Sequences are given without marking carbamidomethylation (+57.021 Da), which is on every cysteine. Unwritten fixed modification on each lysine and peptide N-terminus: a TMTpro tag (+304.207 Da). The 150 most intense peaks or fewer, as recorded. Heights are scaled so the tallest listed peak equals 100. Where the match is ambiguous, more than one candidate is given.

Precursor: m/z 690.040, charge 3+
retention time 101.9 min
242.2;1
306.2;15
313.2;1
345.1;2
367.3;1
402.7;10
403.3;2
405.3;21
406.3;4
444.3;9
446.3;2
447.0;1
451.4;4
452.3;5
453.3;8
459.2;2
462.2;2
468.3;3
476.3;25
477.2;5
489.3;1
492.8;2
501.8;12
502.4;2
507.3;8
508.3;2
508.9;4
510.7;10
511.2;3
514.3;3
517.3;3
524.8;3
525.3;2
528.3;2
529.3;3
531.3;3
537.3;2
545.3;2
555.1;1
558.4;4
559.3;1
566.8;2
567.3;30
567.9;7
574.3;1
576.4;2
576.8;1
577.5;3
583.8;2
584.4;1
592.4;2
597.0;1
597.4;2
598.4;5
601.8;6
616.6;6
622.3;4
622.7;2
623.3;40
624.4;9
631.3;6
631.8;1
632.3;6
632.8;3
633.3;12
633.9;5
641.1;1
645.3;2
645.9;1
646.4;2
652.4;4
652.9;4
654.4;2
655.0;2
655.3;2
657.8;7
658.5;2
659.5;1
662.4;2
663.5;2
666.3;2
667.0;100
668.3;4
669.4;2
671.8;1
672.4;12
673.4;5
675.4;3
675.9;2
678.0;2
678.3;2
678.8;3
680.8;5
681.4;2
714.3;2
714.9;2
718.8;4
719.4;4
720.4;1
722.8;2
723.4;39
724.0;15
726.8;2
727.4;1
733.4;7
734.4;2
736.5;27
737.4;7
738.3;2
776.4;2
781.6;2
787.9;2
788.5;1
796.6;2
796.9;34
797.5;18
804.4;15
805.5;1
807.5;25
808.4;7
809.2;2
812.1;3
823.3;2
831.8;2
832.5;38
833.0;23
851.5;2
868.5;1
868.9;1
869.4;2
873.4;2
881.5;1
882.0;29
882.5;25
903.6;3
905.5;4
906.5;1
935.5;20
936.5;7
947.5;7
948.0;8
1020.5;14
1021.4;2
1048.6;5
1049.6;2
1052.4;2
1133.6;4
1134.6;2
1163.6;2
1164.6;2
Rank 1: TTPEATDLQALFAVMR - 0.99
Mods: only the fixed ones
Calculated mass: 2067.0995 Da
Share of listed intensity explained: 57%
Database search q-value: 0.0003
Taxon: Streptomyces formicae
Stretches of unproven order: T1-T2, P3-E4
Peaks accounted for: y2 (306.2); b5++ (402.7); y3 (405.3); y8++ (468.3); y4 (476.3); y4 isotope (477.2); b2 (507.3); b2 isotope (508.3); b7++ (510.7); y9++ (524.8); b8++ (567.3); a3 (576.4); y5 (623.3); y5 isotope (624.4); y11++ (633.3); b10++ (667.0); y6-NH3 (719.4); y6-NH3 isotope (720.4); b11++ (723.4); b4 (733.4); b4 isotope (734.4); y6 (736.5); y6 isotope (737.4); b12++ (796.9); b5 (804.4); b5 isotope (805.5); y7 (807.5); y7 isotope (808.4); b14++ (882.0); b6 (905.5); b6 isotope (906.5); y8 (935.5); y8 isotope (936.5); b15++ (948.0); b7 (1020.5); b7 isotope (1021.4); y9 (1048.6); y9 isotope (1049.6); b8 (1133.6); b8 isotope (1134.6)

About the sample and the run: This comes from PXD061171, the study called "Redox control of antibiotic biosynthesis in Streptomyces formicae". This one is from Streptomyces formicae. Recorded for this sample: material: whole-cell biomass; medium: SFM agar; time: 5 days growth. Proteolysis: trypsin. Acquisition details: instrument Orbitrap Eclipse, fragmentation CID. Low-resolution MS/MS; allow 0.5 m/z on fragment masses.